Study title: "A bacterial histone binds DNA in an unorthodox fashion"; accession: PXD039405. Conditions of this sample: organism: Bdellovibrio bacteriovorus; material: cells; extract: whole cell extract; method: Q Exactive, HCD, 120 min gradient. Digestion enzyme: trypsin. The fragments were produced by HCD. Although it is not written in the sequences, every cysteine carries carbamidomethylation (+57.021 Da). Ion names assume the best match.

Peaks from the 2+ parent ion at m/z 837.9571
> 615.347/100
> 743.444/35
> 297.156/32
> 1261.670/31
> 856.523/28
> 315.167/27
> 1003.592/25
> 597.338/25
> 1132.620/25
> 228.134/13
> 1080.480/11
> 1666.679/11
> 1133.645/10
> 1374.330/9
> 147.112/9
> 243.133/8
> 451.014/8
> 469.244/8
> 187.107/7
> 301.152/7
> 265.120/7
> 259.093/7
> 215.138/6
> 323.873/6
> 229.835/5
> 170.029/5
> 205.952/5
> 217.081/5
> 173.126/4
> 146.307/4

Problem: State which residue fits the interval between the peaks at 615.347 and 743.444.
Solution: Observed 128.097, residue mass 128.095, matched to lysine (K).

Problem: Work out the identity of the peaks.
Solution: y1 147.112; y6 615.347; y7 743.444; y8 856.523; y9 1003.592; y11 1261.670; b2 228.134; b3 315.167; y6-H2O 597.338; b3-H2O 297.156; int SV 187.107; int EE 259.093; int NSV 301.152

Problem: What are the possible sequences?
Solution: INSVEEFIKPGQSVK
Estimated probability: 0.99

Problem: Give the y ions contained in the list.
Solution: y1, y6, y7, y8, y9 and y11.